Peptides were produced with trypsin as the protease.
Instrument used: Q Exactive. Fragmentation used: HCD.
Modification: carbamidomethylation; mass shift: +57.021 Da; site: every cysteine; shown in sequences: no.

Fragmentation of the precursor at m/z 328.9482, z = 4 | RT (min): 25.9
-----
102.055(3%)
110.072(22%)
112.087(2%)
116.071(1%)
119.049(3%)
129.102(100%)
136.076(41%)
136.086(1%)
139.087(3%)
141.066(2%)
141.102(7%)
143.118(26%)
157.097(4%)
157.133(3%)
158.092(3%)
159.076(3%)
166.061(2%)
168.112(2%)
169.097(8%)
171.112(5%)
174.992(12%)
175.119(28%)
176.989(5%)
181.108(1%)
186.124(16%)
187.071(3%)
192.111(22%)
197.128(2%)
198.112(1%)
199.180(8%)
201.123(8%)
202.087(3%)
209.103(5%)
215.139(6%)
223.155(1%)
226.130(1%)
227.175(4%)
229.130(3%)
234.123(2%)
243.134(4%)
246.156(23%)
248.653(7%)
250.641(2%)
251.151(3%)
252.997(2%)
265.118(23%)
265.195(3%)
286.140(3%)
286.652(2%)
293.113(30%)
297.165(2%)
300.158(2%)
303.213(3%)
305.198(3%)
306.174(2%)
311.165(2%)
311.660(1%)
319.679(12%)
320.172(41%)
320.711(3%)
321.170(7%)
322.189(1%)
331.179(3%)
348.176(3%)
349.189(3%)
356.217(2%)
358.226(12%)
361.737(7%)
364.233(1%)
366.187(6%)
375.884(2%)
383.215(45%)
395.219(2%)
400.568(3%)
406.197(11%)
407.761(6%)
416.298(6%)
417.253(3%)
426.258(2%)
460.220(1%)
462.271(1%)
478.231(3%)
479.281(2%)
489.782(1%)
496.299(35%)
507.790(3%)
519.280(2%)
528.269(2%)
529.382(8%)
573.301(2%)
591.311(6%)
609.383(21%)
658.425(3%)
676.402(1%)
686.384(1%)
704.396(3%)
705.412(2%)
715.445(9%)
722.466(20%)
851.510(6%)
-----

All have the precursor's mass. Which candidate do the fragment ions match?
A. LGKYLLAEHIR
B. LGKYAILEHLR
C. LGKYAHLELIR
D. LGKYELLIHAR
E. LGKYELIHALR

LGKYELLIHAR (D). b and y ions matched in the spectrum: 7 for A, 7 for B, 7 for C, 18 for D and 15 for E.

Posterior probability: 0.99
Labelled peaks: 175.119 is y1 | 246.156 is y2 | 383.215 is y3 | 192.111 is y3++ | 496.299 is y4 | 248.653 is y4++ | 609.383 is y5 | 305.198 is y5++ | 722.466 is y6 | 361.737 is y6++ | 851.510 is y7 | 426.258 is y7++ | 507.790 is y8++ | 400.568 is y10+++ | 171.112 is b2 | 462.271 is b4 | 591.311 is b5 | 704.396 is b6 | 158.092 is y1-NH3 | 229.130 is y2-NH3 | 366.187 is y3-NH3 | 417.253 is y7-H2O++ | 141.102 is b3-H2O++ | 573.301 is b5-H2O | 686.384 is b6-H2O | 143.118 is a2 | 676.402 is a6 | 181.108 is internal-HA-CO | 186.124 is internal-GK | 199.180 is internal-LL-CO | 209.103 is internal-HA | 215.139 is internal-EL-CO | 223.155 is internal-IH-CO | 227.175 is internal-LL | 243.134 is internal-EL | 251.151 is internal-IH | 265.118 is internal-YE-CO | 293.113 is internal-YE | 322.189 is internal-IHA | 349.189 is internal-GKY | 356.217 is internal-ELL | 364.233 is internal-LIH | 406.197 is internal-YEL | 478.231 is internal-GKYE | 519.280 is internal-YELL | 102.055 is Imm-E | 110.072 is Imm-H | 112.087 is Imm-R-NH3 | 136.076 is Imm-Y